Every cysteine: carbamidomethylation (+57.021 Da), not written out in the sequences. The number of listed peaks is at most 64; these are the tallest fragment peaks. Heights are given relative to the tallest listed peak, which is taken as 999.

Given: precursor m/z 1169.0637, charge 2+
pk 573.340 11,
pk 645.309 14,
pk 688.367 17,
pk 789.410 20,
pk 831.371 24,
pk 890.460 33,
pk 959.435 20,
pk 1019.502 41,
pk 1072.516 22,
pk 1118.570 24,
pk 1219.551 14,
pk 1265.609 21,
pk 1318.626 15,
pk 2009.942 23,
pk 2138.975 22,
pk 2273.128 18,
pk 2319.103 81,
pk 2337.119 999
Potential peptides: {"VVETSEGEQLM(+15.99)VETTDGDIIR": "99%"}
Mods: oxidation on M11 | Formula: C96H161N25O40S | Theoretical neutral mass: 2336.1053 Da | Bond coverage: 12 of 20 | Neutral mass: 2336.113 Da | Residues whose order the peaks leave open: T4-E6, G7-E8, G17-R21
Ions assigned: p+ 2337.119; y9+ 1019.502; y8+ 890.460; y10+ 1118.570; b8+ 831.371; y18+ 2009.942; b10+ 1072.516; y19+ 2138.975; y11+ 1265.609; y7+ 789.410; b9+ 959.435; y6+ 688.367; b12+ 1318.626; b11+ 1219.551; b6+ 645.309; y5+ 573.340

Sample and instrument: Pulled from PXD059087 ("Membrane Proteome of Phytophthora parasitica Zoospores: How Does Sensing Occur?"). In terms of species, the sample is from Phytophthora nicotianae. The protein sample was treated with trypsin for digestion. Tandem mass spectra were obtained on timsTOF Pro.